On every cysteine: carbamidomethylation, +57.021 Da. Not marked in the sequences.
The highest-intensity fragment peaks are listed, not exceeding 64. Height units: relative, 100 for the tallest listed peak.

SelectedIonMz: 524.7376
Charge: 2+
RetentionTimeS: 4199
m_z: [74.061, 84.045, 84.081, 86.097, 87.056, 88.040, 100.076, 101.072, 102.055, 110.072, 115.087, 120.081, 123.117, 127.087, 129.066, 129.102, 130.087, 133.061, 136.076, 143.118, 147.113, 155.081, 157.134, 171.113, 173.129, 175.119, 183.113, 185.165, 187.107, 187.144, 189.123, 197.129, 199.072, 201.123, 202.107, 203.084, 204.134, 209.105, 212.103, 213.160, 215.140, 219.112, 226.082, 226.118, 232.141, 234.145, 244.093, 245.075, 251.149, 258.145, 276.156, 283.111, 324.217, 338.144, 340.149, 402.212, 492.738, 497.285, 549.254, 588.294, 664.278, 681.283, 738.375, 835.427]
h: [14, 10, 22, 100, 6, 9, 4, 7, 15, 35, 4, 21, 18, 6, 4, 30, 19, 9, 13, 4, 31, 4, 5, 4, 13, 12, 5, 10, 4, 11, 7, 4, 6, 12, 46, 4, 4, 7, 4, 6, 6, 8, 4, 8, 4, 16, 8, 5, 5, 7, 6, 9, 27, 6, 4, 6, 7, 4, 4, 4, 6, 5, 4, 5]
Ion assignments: {"147.113": "y1", "234.145": "y2", "738.375": "y6", "129.102": "y1-H2O", "130.087": "y1-NH3", "283.111": "a2", "492.738": "p-CH4SO++", "84.045": "imm. E-H2O", "84.081": "imm. K-NH3", "86.097": "imm. L/I", "88.040": "imm. D", "102.055": "imm. E", "120.081": "imm. F", "136.076": "imm. Y"}
Ranking:
* M(ox)YDEFLSK - fairly confident
Modifications: oxidation on M1; Molecular formula: C47H69N9O16S; Mass error: +2.2 ppm; Bonds covered: 3 of 7; Protein match: cAMP-dependent protein kinase regulatory subunit (kin-2, P30625); Taxon: Caenorhabditis elegans; Residues whose order the peaks leave open: M1-Y2, D3-L6

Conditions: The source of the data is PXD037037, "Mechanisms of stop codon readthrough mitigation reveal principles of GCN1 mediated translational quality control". Species in the dataset: Caenorhabditis elegans and Homo sapiens. Cleavage enzyme: trypsin. Which instrument and fragmentation? Q Exactive HF and HCD.